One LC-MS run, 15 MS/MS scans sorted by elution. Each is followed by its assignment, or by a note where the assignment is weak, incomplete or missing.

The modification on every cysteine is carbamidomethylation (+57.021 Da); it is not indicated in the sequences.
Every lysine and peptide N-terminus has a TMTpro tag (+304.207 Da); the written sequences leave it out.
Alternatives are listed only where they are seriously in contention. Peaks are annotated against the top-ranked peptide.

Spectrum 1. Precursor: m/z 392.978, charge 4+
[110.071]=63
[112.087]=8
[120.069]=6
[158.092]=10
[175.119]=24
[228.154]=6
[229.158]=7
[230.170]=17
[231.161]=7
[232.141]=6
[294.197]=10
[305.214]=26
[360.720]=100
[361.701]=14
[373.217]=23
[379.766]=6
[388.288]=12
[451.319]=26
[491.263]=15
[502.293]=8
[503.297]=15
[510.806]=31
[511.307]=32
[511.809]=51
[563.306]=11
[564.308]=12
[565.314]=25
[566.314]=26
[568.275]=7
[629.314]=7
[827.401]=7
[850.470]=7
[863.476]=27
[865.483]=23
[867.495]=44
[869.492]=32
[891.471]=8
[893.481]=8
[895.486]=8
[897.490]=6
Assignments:
ion	m/z
imm. H	110.071
imm. R-NH3	112.087
b(1)++	231.161
tag ion	305.214
y(1)	451.319
b(6)++	491.263
y(5)	897.490
Leading candidate: RNPHGDHK
Estimated confidence: 90%
Next best: none found
Bond coverage: 4 of 7
Neutral mass: 1567.883 Da

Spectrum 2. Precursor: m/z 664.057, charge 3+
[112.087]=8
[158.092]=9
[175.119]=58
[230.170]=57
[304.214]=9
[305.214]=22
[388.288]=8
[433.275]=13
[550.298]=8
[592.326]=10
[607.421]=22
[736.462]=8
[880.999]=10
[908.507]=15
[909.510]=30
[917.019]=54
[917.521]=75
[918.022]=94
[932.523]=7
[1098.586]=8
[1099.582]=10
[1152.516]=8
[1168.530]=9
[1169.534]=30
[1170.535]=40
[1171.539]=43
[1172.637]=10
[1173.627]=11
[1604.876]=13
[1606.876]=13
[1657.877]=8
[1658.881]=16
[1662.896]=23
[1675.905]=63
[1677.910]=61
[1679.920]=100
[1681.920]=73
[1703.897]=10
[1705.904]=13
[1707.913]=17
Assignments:
ion	m/z
imm. R-NH3	112.087
y(1)-NH3	158.092
y(1)	175.119
y(2)++	304.214
tag ion	305.214
b(1)	433.275
y(2)	607.421
y(3)	736.462
Leading candidate: QKMEEEKR
Estimated confidence: 90%
Next best: none found
Bond coverage: 4 of 7
Neutral mass: 1989.149 Da

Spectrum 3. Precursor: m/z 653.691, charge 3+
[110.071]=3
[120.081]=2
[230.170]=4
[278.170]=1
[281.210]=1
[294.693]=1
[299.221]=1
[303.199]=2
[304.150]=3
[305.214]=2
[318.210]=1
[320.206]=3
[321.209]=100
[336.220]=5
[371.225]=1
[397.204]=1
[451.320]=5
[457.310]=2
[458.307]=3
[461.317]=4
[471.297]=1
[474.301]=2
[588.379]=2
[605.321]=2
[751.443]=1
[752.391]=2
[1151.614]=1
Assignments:
ion	m/z
imm. H	110.071
imm. F	120.081
y(2)++	294.693
tag ion	305.214
y(1)	451.320
y(2)	588.379
b(3)	605.321
y(3)	751.443
b(4)	752.391
Leading candidate: ENGFTQQVYHK
Estimated confidence: 90%
Next best: none found
Bond coverage: 5 of 10
Neutral mass: 1958.051 Da

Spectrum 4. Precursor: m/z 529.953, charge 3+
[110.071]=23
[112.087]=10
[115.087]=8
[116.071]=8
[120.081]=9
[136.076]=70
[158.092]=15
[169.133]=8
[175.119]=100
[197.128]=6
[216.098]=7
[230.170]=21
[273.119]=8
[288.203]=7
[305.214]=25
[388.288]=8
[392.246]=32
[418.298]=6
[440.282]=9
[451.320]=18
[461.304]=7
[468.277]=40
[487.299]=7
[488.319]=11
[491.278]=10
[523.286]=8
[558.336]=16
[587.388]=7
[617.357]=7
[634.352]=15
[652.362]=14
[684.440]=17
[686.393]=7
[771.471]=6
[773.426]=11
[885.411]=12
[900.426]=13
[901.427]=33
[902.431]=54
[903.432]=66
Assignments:
ion	m/z
imm. R-NH3	112.087
imm. Y	136.076
y(1)-NH3	158.092
y(1)	175.119
int SQ	216.098
y(2)	288.203
tag ion	305.214
a(1)	440.282
b(1)	468.277
y(4)	487.299
y(5)	558.336
b(3)-H2O	634.352
b(3)	652.362
y(6)	686.393
y(7)	773.426
Leading candidate: YPSYSQAQALR
Estimated confidence: 99%
Next best: none found
Bond coverage: 8 of 10
Neutral mass: 1586.837 Da

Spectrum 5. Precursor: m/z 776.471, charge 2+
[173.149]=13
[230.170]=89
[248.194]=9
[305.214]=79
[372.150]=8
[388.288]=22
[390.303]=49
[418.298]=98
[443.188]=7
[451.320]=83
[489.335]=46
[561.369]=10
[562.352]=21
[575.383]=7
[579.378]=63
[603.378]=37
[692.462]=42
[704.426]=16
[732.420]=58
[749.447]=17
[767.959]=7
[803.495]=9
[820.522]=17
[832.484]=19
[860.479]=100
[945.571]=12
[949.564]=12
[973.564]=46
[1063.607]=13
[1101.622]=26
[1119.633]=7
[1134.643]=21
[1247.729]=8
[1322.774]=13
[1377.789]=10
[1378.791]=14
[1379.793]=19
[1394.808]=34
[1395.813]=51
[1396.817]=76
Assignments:
ion	m/z
tag ion	305.214
int NEQ	372.150
a(1)	390.303
b(1)	418.298
int ANEQ	443.188
y(1)	451.320
b(2)	489.335
y(2)-H2O	561.369
y(2)-NH3	562.352
a(3)	575.383
y(2)	579.378
b(3)	603.378
y(3)	692.462
a(4)	704.426
b(4)	732.420
p-NH3++	767.959
y(4)-NH3	803.495
y(4)	820.522
a(5)	832.484
b(5)	860.479
a(6)	945.571
y(5)	949.564
b(6)	973.564
y(6)	1063.607
b(7)	1101.622
y(7)	1134.643
Leading candidate: LANEQIQK
Estimated confidence: 99%
Next best: none found
Bond coverage: 7 of 7
Neutral mass: 1550.927 Da

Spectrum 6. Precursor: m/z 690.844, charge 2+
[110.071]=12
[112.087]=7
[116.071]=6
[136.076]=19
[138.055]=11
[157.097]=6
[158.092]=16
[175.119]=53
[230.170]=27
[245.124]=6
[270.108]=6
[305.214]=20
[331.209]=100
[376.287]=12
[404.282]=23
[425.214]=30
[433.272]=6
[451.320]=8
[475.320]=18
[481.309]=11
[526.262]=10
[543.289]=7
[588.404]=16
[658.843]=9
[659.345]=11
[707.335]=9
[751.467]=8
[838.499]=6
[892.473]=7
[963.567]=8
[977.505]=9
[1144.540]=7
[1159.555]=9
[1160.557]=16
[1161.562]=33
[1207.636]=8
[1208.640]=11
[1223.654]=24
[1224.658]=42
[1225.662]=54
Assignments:
ion	m/z
imm. R-NH3	112.087
imm. Y	136.076
y(1)-NH3	158.092
y(1)	175.119
y(2)-NH3	245.124
tag ion	305.214
y(3)	425.214
p-CH4SO++	658.843
p-CH4SO++ 13C	659.345
b(5)-CH4SO	892.473
Leading candidate: M[Oxidation]FEIDYSR
Estimated confidence: 90%
Next best: none found
Bond coverage: 2 of 7
Neutral mass: 1379.673 Da
Apparently also in the isolation window: VAIYSPDGVR [z=2] - y(3) 331.209, b(2) 475.320, y(5) 543.289, b(3) 588.404, b(4) 751.467, b(5) 838.499, y(9) 977.505

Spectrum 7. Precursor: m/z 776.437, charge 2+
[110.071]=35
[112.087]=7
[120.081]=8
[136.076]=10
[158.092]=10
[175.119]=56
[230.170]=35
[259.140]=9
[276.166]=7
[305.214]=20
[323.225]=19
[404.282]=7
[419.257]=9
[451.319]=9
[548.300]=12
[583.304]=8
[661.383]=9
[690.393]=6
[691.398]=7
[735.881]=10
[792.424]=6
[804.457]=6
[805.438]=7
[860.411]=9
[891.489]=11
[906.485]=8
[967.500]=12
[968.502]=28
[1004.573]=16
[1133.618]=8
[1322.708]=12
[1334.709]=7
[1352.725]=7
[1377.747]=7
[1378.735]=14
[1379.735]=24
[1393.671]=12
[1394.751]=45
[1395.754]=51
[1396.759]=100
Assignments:
ion	m/z
imm. R-NH3	112.087
y(1)-NH3	158.092
y(1)	175.119
y(2)-NH3	259.140
y(2)	276.166
tag ion	305.214
b(1)	419.257
b(2)	548.300
b(3)	661.383
y(8)	804.457
b(5)	805.438
y(9)	891.489
b(6)	906.485
y(10)	1004.573
y(11)	1133.618
b(11)	1377.747
Leading candidate: NELSGTLSGLTR
Estimated confidence: 99%
Next best: none found
Bond coverage: 8 of 11
Neutral mass: 1550.859 Da

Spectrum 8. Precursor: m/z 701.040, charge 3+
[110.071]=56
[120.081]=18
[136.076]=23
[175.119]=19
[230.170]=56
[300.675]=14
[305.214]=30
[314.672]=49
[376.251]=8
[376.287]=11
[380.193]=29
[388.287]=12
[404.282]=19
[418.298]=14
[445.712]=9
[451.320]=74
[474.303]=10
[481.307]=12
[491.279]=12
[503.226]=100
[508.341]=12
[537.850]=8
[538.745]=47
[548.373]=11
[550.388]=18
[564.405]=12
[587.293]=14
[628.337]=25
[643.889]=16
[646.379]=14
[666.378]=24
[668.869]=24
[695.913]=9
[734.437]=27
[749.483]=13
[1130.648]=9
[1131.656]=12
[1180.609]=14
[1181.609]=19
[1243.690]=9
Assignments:
ion	m/z
imm. H	110.071
imm. Y	136.076
tag ion	305.214
b(3)++	314.672
b(4)++	380.193
b(5)++	445.712
y(1)	451.320
b(2)	491.279
b(6)++	503.226
b(7)++	538.745
y(2)	550.388
b(3)	628.337
y(4)	749.483
Leading candidate: EGHMMDALYAQVK
Estimated confidence: 99%
Next best: none found
Bond coverage: 9 of 12
Neutral mass: 2100.098 Da

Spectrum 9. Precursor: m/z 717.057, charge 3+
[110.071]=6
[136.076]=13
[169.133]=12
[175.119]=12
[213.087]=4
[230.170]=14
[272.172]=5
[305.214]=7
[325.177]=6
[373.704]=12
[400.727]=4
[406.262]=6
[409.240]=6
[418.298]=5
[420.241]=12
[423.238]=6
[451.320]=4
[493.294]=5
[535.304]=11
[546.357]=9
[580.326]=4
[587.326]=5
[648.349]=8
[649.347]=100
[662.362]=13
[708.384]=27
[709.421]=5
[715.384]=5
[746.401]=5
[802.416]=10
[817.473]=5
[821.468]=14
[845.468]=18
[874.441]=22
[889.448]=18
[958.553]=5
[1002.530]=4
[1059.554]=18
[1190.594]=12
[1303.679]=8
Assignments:
ion	m/z
imm. Y	136.076
y(1)	175.119
y(2)	272.172
tag ion	305.214
b(2)	493.294
b(3)	580.326
y(5)	662.362
b(4)	708.384
b(5)	821.468
y(7)	874.441
Leading candidate: STSQLVNLQPDYINPR
Estimated confidence: 98%
Next best: none found
Bond coverage: 8 of 15
Neutral mass: 2148.149 Da
Apparently also in the isolation window: TENPVIMGLSSQNGQLR [z=3] - b(2) 535.304, y(5) 587.326, b(3) 649.347, y(6) 715.384, b(4) 746.401, y(7) 802.416, b(5) 845.468, y(8) 889.448, b(6) 958.553, y(9) 1002.530, y(10) 1059.554, y(11) 1190.594, y(12) 1303.679

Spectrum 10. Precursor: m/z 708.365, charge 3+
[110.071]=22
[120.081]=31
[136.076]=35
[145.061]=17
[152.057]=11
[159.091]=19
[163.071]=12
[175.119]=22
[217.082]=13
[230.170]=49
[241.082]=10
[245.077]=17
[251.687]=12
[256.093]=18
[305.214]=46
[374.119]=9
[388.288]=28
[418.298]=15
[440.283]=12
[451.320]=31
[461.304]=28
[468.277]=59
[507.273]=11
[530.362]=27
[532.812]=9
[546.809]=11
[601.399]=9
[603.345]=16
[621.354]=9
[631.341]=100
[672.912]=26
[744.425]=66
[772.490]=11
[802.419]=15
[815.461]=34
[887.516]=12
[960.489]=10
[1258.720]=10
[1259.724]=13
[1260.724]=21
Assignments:
ion	m/z
imm. F	120.081
imm. W	159.091
y(1)	175.119
tag ion	305.214
b(2)	507.273
y(7)	802.419
y(9)	960.489
Leading candidate: SDVASVNWSAPSQAFPR
Estimated confidence: 90%
Next best: none found
Bond coverage: 4 of 16
Neutral mass: 2122.073 Da

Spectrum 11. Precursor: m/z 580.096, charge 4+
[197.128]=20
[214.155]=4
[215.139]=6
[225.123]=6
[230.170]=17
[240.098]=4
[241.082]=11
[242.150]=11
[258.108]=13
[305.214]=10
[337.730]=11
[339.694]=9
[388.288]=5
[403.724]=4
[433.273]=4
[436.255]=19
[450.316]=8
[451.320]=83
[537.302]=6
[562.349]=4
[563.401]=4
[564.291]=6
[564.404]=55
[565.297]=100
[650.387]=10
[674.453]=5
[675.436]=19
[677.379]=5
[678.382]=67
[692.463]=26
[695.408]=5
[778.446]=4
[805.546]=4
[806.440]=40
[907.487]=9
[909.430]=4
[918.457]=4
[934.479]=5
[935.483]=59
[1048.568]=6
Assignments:
ion	m/z
tag ion	305.214
b(1)	433.273
y(1)	451.320
b(5)	909.430
Leading candidate: QMESELEALKVK
Estimated confidence: 65%
Next best: none found
Neutral mass: 2316.355 Da
Apparently also in the isolation window: MELQEIQLK [z=3] - y(2) 564.404, b(2) 565.297, b(3) 678.382, y(3) 692.463, y(4) 805.546, b(4) 806.440, b(5) 935.483, b(6) 1048.568

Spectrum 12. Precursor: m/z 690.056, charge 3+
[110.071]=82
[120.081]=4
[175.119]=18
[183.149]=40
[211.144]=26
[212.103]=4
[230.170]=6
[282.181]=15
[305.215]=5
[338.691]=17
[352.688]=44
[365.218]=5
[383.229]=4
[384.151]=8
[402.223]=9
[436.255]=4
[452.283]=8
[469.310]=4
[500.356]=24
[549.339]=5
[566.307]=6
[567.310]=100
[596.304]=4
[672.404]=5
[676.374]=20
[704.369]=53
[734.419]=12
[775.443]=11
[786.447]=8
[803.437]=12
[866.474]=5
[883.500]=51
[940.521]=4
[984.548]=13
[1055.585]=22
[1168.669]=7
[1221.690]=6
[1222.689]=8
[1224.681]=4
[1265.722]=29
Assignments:
ion	m/z
imm. H	110.071
imm. F	120.081
y(1)	175.119
int PL-CO	183.149
int PL	211.144
int PN	212.103
int PLA	282.181
tag ion	305.215
b(3)++	352.688
int PLAT	383.229
int PNGD	384.151
b(4)++	402.223
b(1)	452.283
y(4)	500.356
b(2)	567.310
int PNGDVL	596.304
y(6)	672.404
a(3)	676.374
b(3)	704.369
a(4)	775.443
y(7)	786.447
b(4)	803.437
y(8)-NH3	866.474
y(8)	883.500
y(9)	984.548
y(10)	1055.585
y(11)	1168.669
y(12)	1265.722
Leading candidate: FDHVPLATPNGDVLIR
Estimated confidence: 99%
Next best: none found
Bond coverage: 12 of 15
Neutral mass: 2067.146 Da

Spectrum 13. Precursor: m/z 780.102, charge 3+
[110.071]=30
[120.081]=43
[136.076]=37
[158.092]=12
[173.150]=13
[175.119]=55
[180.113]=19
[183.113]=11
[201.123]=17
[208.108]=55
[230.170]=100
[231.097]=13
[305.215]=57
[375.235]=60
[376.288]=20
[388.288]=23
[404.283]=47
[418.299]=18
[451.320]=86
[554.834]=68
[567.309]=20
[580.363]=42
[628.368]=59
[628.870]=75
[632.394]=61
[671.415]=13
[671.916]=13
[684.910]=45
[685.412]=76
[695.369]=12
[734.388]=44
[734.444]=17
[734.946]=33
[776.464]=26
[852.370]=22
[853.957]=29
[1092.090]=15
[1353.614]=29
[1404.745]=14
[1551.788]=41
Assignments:
ion	m/z
y(1)-NH3	158.092
y(1)	175.119
tag ion	305.215
y(3)	375.235
a(1)	376.288
b(1)	404.283
b(3)	632.394
y(6)	734.388
y(12)++	853.957
Leading candidate: VLDPEKQADMLDSLR
Estimated confidence: 90%
Next best: none found
Bond coverage: 5 of 14
Neutral mass: 2337.284 Da

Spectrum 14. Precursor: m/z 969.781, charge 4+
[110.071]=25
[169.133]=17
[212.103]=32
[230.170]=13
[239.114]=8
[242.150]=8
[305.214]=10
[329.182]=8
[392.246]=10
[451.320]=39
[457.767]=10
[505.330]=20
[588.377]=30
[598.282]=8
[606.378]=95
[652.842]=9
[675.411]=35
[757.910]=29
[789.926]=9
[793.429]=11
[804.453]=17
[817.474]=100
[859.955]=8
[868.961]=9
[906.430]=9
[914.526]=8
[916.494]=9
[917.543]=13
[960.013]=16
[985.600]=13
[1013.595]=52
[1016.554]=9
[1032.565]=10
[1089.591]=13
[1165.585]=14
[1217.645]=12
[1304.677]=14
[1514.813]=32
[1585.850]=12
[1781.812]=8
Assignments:
ion	m/z
imm. H	110.071
int PN	212.103
int TH	239.114
int IQ	242.150
tag ion	305.214
int SIQ	329.182
b(1)	392.246
y(1)	451.320
b(2)	505.330
y(2)	588.377
int PLSGQD	598.282
b(3)	606.378
y(9)++	652.842
y(3)	675.411
y(11)++	757.910
b(12)++	789.926
y(12)++	793.429
y(4)	804.453
b(5)	817.474
b(14)-H2O++	859.955
b(14)++	868.961
b(6)	914.526
b(15)-H2O++	916.494
y(5)	917.543
b(16)-H2O++	960.013
a(7)	985.600
b(7)	1013.595
b(17)-H2O++	1016.554
y(6)	1032.565
b(18)++	1089.591
y(8)	1217.645
y(9)	1304.677
y(11)	1514.813
y(12)	1585.850
Leading candidate: SLTPNPVPETHTASLSIQIAPLSGQDLESHK
Estimated confidence: 99%
Next best: none found
Bond coverage: 19 of 30
Neutral mass: 3875.095 Da

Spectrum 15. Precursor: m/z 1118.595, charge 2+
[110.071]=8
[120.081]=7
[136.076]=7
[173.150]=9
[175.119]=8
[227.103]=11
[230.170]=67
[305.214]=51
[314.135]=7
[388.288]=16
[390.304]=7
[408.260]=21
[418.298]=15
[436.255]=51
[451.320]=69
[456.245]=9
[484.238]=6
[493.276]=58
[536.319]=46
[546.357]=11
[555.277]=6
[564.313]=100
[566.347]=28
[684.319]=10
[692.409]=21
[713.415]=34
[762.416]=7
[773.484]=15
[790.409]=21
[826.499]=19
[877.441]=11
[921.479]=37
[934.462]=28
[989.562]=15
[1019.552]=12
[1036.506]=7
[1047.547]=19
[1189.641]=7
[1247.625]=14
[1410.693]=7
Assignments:
ion	m/z
imm. F	120.081
imm. Y	136.076
int PE	227.103
tag ion	305.214
int PES	314.135
a(1)	408.260
b(1)	436.255
y(1)	451.320
int PESGL	484.238
b(2)	493.276
a(3)	536.319
int PESGLA	555.277
b(3)	564.313
y(2)	566.347
y(3)	713.415
a(5)	762.416
b(5)	790.409
y(4)	826.499
b(6)	877.441
b(7)	934.462
y(5)	989.562
a(8)	1019.552
b(8)	1047.547
y(7)	1189.641
b(10)	1247.625
b(11)	1410.693
Leading candidate: MGAPESGLAEYLFDK
Estimated confidence: 99%
Next best: none found
Bond coverage: 12 of 14
Neutral mass: 2235.175 Da

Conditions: Species sampled: Homo sapiens. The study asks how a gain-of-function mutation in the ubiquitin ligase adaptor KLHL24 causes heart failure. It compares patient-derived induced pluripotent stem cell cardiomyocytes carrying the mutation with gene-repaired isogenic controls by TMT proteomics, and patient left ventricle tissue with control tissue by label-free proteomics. Digestion: trypsin. Fragmentation was carried out by HCD, with Orbitrap Exploris 480 as the instrument.